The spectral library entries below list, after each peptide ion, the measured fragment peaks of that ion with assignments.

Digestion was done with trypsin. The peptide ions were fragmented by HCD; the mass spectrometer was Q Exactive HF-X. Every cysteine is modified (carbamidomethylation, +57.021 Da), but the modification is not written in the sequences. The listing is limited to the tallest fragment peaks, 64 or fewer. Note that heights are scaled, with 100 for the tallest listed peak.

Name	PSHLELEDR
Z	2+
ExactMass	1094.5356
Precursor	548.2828
| m/z | Abundance | Ion |
| ---: | ---: | ---: |
| 110.073 | 100 | imm H |
| 129.104 | 11 |  |
| 130.088 | 6 |  |
| 138.068 | 5 |  |
| 141.104 | 12 |  |
| 147.115 | 11 |  |
| 155.120 | 6 |  |
| 157.099 | 5 | a2 |
| 169.100 | 14 |  |
| 169.135 | 8 |  |
| 173.131 | 6 |  |
| 175.121 | 18 | y1 |
| 183.115 | 10 |  |
| 197.131 | 7 |  |
| 200.142 | 73 |  |
| 201.127 | 5 |  |
| 225.101 | 20 |  |
| 226.123 | 7 |  |
| 228.137 | 42 |  |
| 248.163 | 8 |  |
| 251.153 | 6 |  |
| 268.168 | 8 |  |
| 290.148 | 11 | y2 |
| 294.160 | 8 | a3 |
| 304.144 | 8 | b3-H2O |
| 322.155 | 8 | b3 |
| 327.208 | 14 |  |
| 357.206 | 8 |  |
| 376.225 | 6 |  |
| 385.717 | 11 |  |
| 435.250 | 24 |  |
| 440.244 | 10 |  |
| 456.238 | 38 | y7^2 |
| 477.274 | 17 |  |
| 480.263 | 5 |  |
| 489.745 | 10 |  |
| 491.795 | 9 |  |
| 496.790 | 6 |  |
| 499.757 | 16 | y8^2 |
| 512.731 | 7 |  |
| 523.272 | 6 |  |
| 532.281 | 8 | y4 |
| 539.275 | 8 | prec-H2O^2 |
| 540.305 | 8 |  |
| 541.294 | 5 |  |
| 541.930 | 7 |  |
| 576.344 | 12 |  |
| 608.784 | 10 |  |
| 609.294 | 13 |  |
| 622.339 | 6 |  |
| 652.804 | 6 |  |
| 661.325 | 24 | y5 |
| 713.402 | 10 |  |
| 715.250 | 14 |  |
| 723.355 | 14 |  |
| 770.425 | 57 |  |
| 774.410 | 35 | y6 |
| 828.331 | 21 |  |
| 860.413 | 9 |  |
| 869.495 | 41 |  |
| 911.464 | 6 | y7 |
| 912.479 | 8 |  |
| 927.402 | 10 |  |
| 998.501 | 7 | y8 |
Est. probability: 0.99

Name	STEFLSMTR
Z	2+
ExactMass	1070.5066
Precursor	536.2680
| m/z | Abundance | Ion |
| ---: | ---: | ---: |
| 102.057 | 11 | imm E |
| 110.073 | 7 |  |
| 116.072 | 12 |  |
| 120.083 | 17 | imm F |
| 129.104 | 19 |  |
| 130.088 | 12 |  |
| 131.083 | 3 |  |
| 136.078 | 8 |  |
| 141.104 | 3 |  |
| 143.083 | 12 |  |
| 143.120 | 5 |  |
| 147.115 | 20 |  |
| 159.079 | 4 |  |
| 161.095 | 12 | a2 |
| 171.079 | 22 | b2-H2O |
| 171.115 | 3 |  |
| 175.121 | 8 | y1 |
| 183.115 | 22 |  |
| 186.126 | 12 |  |
| 189.090 | 13 | b2 |
| 199.183 | 3 |  |
| 200.142 | 11 |  |
| 211.111 | 20 |  |
| 214.121 | 5 |  |
| 228.137 | 100 |  |
| 230.080 | 3 |  |
| 234.149 | 12 |  |
| 249.126 | 4 |  |
| 259.144 | 3 | y2-NH3 |
| 276.172 | 6 | y2 |
| 277.121 | 4 |  |
| 282.184 | 8 |  |
| 294.185 | 25 |  |
| 300.123 | 18 | b3-H2O |
| 300.941 | 7 |  |
| 318.134 | 7 | b3 |
| 327.206 | 6 |  |
| 339.207 | 6 |  |
| 343.165 | 6 |  |
| 347.234 | 10 |  |
| 360.158 | 3 |  |
| 367.201 | 11 |  |
| 400.188 | 9 |  |
| 407.214 | 5 | y3 |
| 419.245 | 4 |  |
| 428.241 | 3 |  |
| 462.263 | 7 |  |
| 485.277 | 5 |  |
| 494.246 | 36 | y4 |
| 499.257 | 4 |  |
| 576.306 | 25 |  |
| 607.332 | 29 | y5 |
| 689.392 | 18 |  |
| 746.414 | 83 |  |
| 754.400 | 36 | y6 |
| 761.374 | 3 |  |
| 778.397 | 34 |  |
| 780.414 | 5 |  |
| 845.483 | 51 |  |
| 855.457 | 3 |  |
| 883.447 | 23 | y7 |
| 925.468 | 4 |  |
| 942.504 | 8 |  |
| 959.524 | 16 |  |
Est. probability: 0.99